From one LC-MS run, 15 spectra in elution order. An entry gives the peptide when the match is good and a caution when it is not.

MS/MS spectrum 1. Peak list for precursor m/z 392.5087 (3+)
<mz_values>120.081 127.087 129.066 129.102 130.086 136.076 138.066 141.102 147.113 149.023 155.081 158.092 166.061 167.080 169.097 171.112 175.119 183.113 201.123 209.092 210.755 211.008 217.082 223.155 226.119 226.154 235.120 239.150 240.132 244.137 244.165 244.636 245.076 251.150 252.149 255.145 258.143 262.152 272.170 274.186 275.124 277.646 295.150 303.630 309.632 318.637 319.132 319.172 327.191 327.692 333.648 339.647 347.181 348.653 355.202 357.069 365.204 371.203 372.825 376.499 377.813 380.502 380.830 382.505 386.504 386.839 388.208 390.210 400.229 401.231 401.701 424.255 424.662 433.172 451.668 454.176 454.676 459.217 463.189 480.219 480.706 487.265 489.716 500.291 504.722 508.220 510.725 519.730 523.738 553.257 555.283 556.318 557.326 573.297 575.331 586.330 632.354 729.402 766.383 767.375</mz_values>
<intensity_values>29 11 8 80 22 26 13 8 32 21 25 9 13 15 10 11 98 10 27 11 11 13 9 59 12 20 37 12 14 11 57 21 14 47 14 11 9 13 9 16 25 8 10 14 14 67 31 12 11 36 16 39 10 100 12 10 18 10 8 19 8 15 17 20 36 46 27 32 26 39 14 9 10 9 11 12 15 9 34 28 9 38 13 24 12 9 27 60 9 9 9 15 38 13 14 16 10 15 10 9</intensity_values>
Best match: HINDSAPEVR + a calcium ion in place of two protons (+37.947 Da) (site open) (0.80)
Marked peaks: y6^2 at 348.653 | y1 at 175.119 | y9^2 at 519.730 | a2 at 223.155 | b2 at 251.150 | prec-H2O^3 iso1 at 386.839 | y6-H2O^2 at 339.647 | prec-H2O^3 at 386.504 | y8^2 at 463.189 | b4 at 480.219 | y9-H2O^2 at 510.725 | b5-H2O^2 at 275.124 | y2 at 274.186 | y8-NH3^2 at 454.676 | b8^2 at 451.668 | b3-H2O at 347.181 | y1-NH3 at 158.092

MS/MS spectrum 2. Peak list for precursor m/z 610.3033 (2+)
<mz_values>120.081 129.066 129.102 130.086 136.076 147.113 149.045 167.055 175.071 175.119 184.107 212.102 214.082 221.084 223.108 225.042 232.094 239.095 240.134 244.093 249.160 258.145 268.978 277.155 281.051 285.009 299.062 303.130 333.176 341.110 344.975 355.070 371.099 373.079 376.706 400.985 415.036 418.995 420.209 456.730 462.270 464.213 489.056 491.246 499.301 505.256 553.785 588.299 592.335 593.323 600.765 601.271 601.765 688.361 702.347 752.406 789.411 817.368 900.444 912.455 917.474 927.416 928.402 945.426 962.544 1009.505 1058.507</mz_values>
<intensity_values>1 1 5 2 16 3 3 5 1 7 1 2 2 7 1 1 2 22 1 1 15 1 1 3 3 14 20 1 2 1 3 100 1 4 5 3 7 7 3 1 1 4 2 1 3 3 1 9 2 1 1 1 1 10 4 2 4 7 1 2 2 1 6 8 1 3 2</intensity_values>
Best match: SSGAQTPESLSR (0.90)
Protein: Forkhead box protein K2 (FOXK2, Q01167); Protein positions: 384-395
Marked peaks: y6 at 688.361 | y1 at 175.119 | y7 at 789.411 | y8 at 917.474 | b3-H2O at 214.082 | b3 at 232.094 | y4 at 462.270 | b4 at 303.130 | y8-NH3 at 900.444 | b2 at 175.071

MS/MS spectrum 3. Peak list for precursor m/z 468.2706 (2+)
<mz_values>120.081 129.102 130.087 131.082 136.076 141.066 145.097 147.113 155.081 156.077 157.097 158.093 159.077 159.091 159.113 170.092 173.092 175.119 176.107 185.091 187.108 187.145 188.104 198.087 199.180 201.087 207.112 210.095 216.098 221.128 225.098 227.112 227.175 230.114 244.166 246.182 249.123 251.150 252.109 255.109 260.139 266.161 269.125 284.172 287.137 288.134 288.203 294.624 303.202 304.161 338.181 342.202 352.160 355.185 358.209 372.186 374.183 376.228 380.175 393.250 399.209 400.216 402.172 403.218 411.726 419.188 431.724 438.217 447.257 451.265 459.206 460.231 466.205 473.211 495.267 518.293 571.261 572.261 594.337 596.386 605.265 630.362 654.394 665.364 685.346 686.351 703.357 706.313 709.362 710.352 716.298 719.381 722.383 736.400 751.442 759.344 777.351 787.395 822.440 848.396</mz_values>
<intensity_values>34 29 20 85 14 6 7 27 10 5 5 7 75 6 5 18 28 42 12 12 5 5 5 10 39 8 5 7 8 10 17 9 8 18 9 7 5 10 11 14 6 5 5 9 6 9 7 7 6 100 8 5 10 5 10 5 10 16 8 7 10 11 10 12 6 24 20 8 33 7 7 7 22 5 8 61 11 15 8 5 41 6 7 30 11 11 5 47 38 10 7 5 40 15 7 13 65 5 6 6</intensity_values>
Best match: LIDVHNPK (0.90)
Protein: Peptidyl-prolyl cis-trans isomerase FKBP10 (FKBP10, Q96AY3); Protein positions: 258-265
Marked peaks: a2 at 199.180 | y6 at 709.362 | y1-H2O at 129.102 | y1 at 147.113 | y1-NH3 at 130.087 | y7-NH3^2 at 403.218 | y3 at 358.209 | y2 at 244.166 | b2 at 227.175 | y5 at 594.337 | y4 at 495.267 | y7^2 at 411.726 | y7 at 822.440 | y6^2 at 355.185 | b3 at 342.202

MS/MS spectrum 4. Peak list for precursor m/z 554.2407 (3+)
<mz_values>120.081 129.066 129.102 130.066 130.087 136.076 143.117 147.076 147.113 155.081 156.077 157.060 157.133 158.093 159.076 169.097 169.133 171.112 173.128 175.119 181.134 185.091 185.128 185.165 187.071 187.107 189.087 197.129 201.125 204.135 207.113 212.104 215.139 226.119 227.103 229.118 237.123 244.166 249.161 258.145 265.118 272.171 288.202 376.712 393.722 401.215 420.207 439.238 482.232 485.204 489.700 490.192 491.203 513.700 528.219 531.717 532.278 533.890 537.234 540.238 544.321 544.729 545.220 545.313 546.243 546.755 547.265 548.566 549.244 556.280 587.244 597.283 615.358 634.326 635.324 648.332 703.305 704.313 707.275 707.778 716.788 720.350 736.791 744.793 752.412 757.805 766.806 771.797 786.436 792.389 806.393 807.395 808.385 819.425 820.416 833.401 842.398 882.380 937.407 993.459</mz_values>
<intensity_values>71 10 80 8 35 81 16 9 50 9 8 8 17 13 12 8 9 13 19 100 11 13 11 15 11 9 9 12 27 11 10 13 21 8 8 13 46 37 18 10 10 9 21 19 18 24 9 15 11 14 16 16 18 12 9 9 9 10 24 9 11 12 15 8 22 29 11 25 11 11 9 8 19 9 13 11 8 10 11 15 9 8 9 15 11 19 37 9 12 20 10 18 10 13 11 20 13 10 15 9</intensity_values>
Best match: KTEELEEESFPER and a calcium ion in place of two protons (+37.947 Da), position not fixed by the fragments (0.25)
Marked peaks: y1 at 175.119 | immonium F at 120.081 | y12^2 at 766.806 | prec-NH3^3 at 548.566 | y3 at 401.215 | y12-H2O^2 at 757.805 | y11-H2O^2 iso1 at 707.778 | y1-NH3 at 158.093 | b8^2 at 513.700 | y11-H2O^2 at 707.275 | y9^2 at 587.244

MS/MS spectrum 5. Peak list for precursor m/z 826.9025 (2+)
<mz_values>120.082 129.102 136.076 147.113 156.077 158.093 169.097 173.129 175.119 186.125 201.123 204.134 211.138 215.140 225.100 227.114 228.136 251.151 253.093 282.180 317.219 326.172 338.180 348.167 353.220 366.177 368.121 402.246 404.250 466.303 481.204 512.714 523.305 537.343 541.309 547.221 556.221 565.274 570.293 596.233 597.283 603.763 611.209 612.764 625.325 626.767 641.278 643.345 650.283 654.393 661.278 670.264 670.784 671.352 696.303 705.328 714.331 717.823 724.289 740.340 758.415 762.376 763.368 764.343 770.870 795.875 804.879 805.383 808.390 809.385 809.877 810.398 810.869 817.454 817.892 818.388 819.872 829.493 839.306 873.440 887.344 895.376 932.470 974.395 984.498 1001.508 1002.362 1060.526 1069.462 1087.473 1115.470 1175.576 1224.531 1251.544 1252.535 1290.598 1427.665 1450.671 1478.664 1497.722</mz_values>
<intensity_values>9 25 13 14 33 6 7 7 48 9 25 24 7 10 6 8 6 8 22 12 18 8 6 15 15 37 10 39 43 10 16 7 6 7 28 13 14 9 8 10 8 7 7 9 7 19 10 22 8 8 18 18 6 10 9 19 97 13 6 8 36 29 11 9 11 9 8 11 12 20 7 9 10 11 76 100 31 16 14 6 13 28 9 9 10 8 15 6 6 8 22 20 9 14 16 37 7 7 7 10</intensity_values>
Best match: unidentified

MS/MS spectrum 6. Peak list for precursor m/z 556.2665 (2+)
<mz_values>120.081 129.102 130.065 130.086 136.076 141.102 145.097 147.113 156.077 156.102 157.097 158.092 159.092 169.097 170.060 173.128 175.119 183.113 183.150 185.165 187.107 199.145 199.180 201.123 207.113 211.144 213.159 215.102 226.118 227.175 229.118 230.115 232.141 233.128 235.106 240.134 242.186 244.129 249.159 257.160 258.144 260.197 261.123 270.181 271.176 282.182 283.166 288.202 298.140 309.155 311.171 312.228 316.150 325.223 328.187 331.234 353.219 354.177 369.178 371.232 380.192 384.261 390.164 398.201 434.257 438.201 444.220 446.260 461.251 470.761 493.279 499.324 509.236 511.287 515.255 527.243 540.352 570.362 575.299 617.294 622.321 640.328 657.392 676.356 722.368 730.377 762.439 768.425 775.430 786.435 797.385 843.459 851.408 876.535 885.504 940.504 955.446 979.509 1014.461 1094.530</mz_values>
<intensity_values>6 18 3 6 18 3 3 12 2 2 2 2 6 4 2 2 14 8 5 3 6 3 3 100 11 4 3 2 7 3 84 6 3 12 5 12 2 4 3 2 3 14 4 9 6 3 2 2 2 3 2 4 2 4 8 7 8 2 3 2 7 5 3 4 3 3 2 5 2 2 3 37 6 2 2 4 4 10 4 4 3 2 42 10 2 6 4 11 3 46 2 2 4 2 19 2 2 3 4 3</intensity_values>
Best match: PYEFNWQK (0.85)
Protein: 1-phosphatidylinositol 4,5-bisphosphate phosphodiesterase beta-4 (PLCB4, Q15147); Protein positions: 4-11
Marked peaks: y1-H2O at 129.102 | immonium Y at 136.076 | y1 at 147.113 | a2 at 233.128 | immonium F at 120.081 | immonium W at 159.092 | y1-NH3 at 130.086 | y7 at 1014.461 | y4 at 575.299 | y6 at 851.408 | b2 at 261.123 | y2-NH3 at 258.144 | b3 at 390.164 | y5 at 722.368 | y2-H2O at 257.160 | y3-NH3 at 444.220 | y3 at 461.251

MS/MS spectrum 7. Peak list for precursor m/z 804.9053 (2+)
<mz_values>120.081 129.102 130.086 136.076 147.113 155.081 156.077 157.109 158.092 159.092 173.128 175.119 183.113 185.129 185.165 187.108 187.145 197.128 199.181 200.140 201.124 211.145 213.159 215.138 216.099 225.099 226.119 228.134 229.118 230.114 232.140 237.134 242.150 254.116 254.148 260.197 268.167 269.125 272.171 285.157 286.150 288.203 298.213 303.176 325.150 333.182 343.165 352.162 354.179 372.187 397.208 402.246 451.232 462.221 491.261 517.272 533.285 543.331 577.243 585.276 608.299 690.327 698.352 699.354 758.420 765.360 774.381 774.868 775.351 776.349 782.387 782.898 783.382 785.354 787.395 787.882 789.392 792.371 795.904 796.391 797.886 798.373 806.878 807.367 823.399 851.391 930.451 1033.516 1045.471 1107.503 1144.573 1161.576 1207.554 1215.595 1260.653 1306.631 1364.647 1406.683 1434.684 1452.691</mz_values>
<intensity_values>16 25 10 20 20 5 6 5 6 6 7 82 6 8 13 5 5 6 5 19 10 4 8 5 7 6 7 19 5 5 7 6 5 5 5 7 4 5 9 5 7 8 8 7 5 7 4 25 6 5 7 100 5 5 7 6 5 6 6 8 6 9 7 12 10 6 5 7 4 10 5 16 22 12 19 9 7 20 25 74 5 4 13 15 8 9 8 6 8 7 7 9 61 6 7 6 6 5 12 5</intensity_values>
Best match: NLGSINTELQDVQR, carrying a sodium ion in place of a proton (+21.982 Da) at an undetermined site (0.90)
Protein: Vesicle-trafficking protein SEC22b (SEC22B, O75396); Protein positions: 134-147
Marked peaks: y3 at 402.246 | y1 at 175.119 | prec-NH3^2 at 796.391 | b11 at 1207.554 | prec-H2O^2 at 795.904 | b2 at 228.134 | a2 at 200.140 | b13 at 1434.684 | y6 at 758.420 | int. SI at 201.124 | b8 at 851.391 | int. NT at 216.099 | y2 at 303.176 | int. SI-CO at 173.128 | y9-NH3 at 1107.503 | y2-NH3 at 286.150 | int. SI-H2O at 183.113 | y12-NH3 at 1364.647 | b12 at 1306.631 | y1-NH3 at 158.092 | b4-H2O at 354.179 | y4 at 517.272 | y1-H2O at 157.109 | int. LQ at 242.150 | a13 at 1406.683 | b3 at 285.157 | b4 at 372.187

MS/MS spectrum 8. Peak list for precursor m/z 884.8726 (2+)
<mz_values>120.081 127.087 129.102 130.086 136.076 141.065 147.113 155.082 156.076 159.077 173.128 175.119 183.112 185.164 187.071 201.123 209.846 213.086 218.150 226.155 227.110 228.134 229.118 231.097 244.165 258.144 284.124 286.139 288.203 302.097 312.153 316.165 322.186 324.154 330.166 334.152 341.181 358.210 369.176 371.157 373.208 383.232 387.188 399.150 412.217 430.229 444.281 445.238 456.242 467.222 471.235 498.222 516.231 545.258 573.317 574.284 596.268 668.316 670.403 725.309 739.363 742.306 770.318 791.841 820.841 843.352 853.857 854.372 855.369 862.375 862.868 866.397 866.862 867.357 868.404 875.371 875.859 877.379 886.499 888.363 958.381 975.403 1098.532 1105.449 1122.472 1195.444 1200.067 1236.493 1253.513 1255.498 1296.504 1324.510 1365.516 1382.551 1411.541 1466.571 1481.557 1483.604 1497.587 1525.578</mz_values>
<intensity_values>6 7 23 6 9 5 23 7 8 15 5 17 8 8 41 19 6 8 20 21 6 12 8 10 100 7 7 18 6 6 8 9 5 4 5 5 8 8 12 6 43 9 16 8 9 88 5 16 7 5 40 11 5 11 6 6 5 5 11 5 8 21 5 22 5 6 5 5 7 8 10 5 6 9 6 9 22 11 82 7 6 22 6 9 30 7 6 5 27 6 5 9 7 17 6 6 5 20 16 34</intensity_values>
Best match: GEVTEMFSYEESNPK with a sodium ion in place of a proton (+21.982 Da) (unlocalised) (0.90)
Protein: Signal peptide peptidase (HM13, Q8TCT9); Protein positions: 338-352
Marked peaks: y2 at 244.165 | b2 at 187.071 | b13 at 1525.578 | y9 at 1122.472 | y10 at 1253.513 | y1-H2O at 129.102 | y1 at 147.113 | y8 at 975.403 | y13^2 at 791.841 | prec-H2O^2 at 875.859 | y12^2 at 742.306 | y2-H2O at 226.155 | y12 at 1483.604 | int. VT at 201.123 | b3 at 286.139 | y11 at 1382.551 | b4 at 387.188 | y4 at 445.238 | a13 at 1497.587 | a2 at 159.077 | b4-H2O at 369.176 | b5-H2O at 498.222 | int. TE at 231.097 | immonium Y at 136.076 | b11 at 1324.510 | y9-NH3 at 1105.449 | int. EV at 229.118 | int. VT-H2O at 183.112 | int. EVT-H2O at 312.153 | y3-NH3 at 341.181 | y3 at 358.210 | int. TE-H2O at 213.086 | y7 at 888.363 | a3 at 258.144 | y11-NH3 at 1365.516 | y12-NH3 at 1466.571 | y1-NH3 at 130.086 | b12 at 1411.541 | y5 at 574.284 | immonium F at 120.081 | y8-NH3 at 958.381 | int. VT-CO at 173.128 | b5 at 516.231 | y10-NH3 at 1236.493 | y6 at 725.309 | a11 at 1296.504 | int. EVT at 330.166

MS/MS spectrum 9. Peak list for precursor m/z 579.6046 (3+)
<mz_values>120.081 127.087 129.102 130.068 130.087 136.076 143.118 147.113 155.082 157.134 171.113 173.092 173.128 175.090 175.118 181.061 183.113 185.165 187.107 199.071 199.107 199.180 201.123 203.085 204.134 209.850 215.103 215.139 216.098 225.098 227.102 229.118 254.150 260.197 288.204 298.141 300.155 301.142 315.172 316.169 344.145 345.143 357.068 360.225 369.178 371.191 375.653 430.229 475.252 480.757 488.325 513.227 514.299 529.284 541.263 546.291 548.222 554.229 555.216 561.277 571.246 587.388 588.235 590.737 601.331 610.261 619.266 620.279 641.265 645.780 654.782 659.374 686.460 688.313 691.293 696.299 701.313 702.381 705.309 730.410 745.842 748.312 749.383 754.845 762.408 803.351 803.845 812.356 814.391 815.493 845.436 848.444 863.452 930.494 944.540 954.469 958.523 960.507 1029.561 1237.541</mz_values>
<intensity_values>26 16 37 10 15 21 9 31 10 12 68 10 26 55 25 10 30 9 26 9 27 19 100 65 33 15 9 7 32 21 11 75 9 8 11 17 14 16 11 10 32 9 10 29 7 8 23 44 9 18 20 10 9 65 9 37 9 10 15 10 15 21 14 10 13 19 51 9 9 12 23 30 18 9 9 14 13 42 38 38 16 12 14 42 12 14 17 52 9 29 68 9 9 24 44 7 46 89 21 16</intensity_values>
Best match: IDVTAPDVSIEEPEGK with a calcium ion in place of two protons (+37.947 Da) (unlocalised) (0.90)
Protein: Neuroblast differentiation-associated protein AHNAK (AHNAK, Q09666); Protein positions: 785-800
Marked peaks: a2 at 201.123 | b2 at 229.118 | y15^2 at 812.356 | y11^2 at 619.266 | y4 at 430.229 | y14^2 at 754.845 | y13^2 at 705.309 | y1-H2O at 129.102 | y2 at 204.134 | y1 at 147.113 | y2-NH3 at 187.107 | y12^2 at 654.782 | y11-H2O^2 at 610.261 | y15-NH3^2 at 803.845 | y14-H2O^2 at 745.842 | y1-NH3 at 130.087 | y13-H2O^2 at 696.299 | y15-H2O^2 at 803.351 | y12-H2O^2 at 645.780 | y6 at 688.313 | y5-H2O at 541.263

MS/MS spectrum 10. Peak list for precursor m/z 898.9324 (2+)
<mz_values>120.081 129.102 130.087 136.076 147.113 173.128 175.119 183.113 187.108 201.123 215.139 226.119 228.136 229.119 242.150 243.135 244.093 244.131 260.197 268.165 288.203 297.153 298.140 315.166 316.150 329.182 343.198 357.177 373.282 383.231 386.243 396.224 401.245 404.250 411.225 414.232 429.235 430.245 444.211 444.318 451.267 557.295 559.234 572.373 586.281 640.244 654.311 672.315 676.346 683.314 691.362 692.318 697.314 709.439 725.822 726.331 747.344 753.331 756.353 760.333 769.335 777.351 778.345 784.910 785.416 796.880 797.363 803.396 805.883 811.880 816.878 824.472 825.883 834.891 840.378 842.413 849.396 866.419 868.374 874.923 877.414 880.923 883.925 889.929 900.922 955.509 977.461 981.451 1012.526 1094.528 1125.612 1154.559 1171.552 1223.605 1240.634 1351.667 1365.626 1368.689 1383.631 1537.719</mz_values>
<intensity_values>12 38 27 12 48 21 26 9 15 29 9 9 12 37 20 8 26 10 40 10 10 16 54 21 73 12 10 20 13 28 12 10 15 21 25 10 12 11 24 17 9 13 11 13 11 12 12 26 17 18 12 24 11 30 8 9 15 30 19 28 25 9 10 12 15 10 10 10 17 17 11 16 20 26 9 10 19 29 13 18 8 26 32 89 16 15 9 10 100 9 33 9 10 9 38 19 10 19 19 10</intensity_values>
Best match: not identified

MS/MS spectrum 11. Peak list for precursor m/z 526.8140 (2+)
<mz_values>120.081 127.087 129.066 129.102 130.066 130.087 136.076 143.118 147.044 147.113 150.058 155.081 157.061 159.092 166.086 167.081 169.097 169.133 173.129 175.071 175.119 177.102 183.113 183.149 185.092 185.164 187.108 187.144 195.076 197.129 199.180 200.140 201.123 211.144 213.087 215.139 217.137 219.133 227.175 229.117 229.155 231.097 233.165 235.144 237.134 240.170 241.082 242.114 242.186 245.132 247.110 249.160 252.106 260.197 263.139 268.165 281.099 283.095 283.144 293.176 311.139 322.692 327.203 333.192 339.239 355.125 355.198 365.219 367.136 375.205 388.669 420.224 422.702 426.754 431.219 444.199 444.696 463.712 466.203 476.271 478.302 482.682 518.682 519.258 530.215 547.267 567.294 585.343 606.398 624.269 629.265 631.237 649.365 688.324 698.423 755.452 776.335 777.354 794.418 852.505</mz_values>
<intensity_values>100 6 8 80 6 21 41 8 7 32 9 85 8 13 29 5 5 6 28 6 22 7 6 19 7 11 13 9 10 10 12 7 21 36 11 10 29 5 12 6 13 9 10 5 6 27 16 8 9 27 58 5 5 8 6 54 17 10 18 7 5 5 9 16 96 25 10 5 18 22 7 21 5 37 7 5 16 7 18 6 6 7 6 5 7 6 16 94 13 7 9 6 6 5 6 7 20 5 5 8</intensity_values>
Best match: LSPGIPLKPM (0.99)
Protein: DNA ligase 1 (LIG1, P18858); Protein positions: 534-543
Marked peaks: y5 at 585.343 | y2 at 247.110 | y8^2 at 426.754 | a2 at 173.129 | y3 at 375.205 | b2 at 201.123 | b4 at 355.198 | a4 at 327.203 | y1 at 150.058 | y8 at 852.505 | y5^2 at 293.176 | y7 at 755.452 | b2-H2O at 183.113 | y6 at 698.423

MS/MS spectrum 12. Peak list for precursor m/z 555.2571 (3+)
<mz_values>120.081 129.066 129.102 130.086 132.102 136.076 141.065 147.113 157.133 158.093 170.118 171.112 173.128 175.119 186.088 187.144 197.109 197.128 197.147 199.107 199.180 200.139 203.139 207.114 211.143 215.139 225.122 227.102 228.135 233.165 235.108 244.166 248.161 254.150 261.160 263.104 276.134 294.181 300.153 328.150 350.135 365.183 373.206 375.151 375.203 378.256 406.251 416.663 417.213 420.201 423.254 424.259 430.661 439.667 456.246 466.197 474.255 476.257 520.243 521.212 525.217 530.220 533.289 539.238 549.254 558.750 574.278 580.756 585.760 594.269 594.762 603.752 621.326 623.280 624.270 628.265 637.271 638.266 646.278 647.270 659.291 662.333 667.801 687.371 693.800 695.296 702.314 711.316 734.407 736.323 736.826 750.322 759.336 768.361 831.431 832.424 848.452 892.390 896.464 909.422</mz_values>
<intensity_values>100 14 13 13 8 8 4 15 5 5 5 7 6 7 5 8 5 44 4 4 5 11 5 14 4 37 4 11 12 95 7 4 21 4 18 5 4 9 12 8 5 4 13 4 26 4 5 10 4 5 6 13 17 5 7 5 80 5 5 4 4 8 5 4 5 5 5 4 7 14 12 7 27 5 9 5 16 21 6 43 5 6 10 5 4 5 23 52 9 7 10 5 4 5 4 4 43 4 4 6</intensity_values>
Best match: EISFAYEVLSNPEK, carrying a calcium ion in place of two protons (+37.947 Da) at an undetermined site (0.90)
Protein: DnaJ homolog subfamily A member 2 (DNAJA2, O60884); Protein positions: 49-62
Marked peaks: immonium F at 120.081 | y12^2 at 711.316 | a2 at 215.139 | y12-H2O^2 at 702.314 | y1 at 147.113 | y10^2 at 594.269 | y1-H2O at 129.102 | y1-NH3 at 130.086 | y3 at 373.206 | y11^2 at 667.801 | immonium Y at 136.076 | y10-NH3^2 at 585.760 | y9^2 at 558.750 | y5 at 574.278 | y6 at 687.371 | y11-NH3^2 at 659.291 | prec-H2O^3 at 549.254 | b2-H2O at 225.122 | y13-NH3^2 at 759.336

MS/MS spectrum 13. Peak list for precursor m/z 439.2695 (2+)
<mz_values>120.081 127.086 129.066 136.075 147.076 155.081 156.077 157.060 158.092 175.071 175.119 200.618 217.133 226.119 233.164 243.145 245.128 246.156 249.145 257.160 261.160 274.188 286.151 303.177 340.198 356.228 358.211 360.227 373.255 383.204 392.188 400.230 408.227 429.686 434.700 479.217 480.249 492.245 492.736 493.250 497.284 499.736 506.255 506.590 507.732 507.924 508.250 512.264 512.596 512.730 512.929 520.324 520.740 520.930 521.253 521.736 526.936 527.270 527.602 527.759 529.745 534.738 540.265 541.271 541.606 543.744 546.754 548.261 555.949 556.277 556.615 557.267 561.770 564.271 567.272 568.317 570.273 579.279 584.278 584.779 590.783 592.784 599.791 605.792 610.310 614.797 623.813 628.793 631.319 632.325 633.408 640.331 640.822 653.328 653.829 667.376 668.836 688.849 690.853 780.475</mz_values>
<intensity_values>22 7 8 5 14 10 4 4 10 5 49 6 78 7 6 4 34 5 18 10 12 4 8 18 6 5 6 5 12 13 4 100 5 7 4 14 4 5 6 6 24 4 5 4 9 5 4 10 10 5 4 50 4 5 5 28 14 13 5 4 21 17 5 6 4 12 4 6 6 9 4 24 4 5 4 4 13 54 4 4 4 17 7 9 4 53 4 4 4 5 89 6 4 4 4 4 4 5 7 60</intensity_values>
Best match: PFLFVVR (0.99)
Protein: Plasminogen activator inhibitor 1 (SERPINE1, P05121); Protein positions: 380-386
Marked peaks: y5 at 633.408 | a2 at 217.133 | y6 at 780.475 | y4 at 520.324 | y1 at 175.119 | b2 at 245.128 | immonium F at 120.081 | y3 at 373.255 | y2-NH3 at 257.160 | y1-NH3 at 158.092 | b3 at 358.211 | b3-H2O at 340.198 | int. FLF at 408.227 | int. LFV at 360.227 | y3-NH3 at 356.228 | y2 at 274.188

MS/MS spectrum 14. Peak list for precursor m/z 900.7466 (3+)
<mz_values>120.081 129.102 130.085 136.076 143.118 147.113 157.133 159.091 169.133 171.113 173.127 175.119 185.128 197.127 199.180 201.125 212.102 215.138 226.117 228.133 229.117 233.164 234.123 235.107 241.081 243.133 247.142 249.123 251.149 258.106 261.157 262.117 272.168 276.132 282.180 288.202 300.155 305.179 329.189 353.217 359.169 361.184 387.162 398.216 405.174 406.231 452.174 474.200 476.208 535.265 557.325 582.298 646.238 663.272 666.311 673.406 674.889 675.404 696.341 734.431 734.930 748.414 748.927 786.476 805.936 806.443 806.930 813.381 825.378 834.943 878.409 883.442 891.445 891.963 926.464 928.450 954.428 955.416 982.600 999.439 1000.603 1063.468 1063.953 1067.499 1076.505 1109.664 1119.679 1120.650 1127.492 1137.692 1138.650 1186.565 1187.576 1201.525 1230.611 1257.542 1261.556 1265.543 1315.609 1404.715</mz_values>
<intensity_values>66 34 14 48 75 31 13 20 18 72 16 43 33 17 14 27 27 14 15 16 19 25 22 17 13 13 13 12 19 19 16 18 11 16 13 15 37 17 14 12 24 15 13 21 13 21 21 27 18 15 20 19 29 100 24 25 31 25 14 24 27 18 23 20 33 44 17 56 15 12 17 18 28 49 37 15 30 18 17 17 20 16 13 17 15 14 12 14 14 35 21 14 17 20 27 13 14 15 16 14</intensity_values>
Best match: AVEFQEAQAYADDNSLLFMETSAK, carrying a sodium ion in place of a proton (+21.982 Da) at an undetermined site (0.40)
Marked peaks: a2 at 143.118 | b2 at 171.113 | immonium F at 120.081 | y7 at 813.381 | immonium Y at 136.076 | b3 at 300.155 | y8 at 926.464 | y1-H2O at 129.102 | y1 at 147.113 | y17-H2O^2 at 954.428 | y2-NH3 at 201.125 | y6 at 666.311 | y4 at 406.231 | y3 at 305.179 | y19^2 at 1063.468 | y5 at 535.265 | y22^2 at 1265.543 | y20^2 at 1127.492 | y1-NH3 at 130.085 | int. EFQ-H2O at 387.162 | int. EFQ at 405.174

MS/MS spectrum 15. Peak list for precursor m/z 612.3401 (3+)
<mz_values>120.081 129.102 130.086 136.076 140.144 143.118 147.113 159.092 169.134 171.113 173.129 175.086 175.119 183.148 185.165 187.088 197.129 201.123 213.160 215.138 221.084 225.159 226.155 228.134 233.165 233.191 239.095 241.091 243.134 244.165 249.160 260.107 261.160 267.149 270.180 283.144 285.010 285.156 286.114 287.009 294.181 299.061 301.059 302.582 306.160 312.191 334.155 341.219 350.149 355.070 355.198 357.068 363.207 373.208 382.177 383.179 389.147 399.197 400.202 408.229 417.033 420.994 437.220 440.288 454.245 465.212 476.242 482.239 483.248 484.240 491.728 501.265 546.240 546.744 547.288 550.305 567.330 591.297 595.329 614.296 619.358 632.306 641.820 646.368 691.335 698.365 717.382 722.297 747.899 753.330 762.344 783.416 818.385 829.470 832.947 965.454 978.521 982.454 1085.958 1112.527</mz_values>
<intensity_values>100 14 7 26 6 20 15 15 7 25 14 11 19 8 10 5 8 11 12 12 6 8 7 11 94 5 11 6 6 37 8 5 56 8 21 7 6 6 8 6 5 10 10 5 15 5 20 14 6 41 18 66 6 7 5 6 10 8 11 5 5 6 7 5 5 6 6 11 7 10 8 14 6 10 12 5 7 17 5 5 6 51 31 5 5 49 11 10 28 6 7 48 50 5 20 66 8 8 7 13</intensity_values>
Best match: no confident match

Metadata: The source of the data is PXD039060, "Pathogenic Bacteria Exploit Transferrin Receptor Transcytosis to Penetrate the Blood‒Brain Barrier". Species: Homo sapiens. Recorded for this sample: strain: HBMEC (human brain microvascular endothelial cells). Protein cleavage by trypsin. Setup: Q Exactive HF, HCD.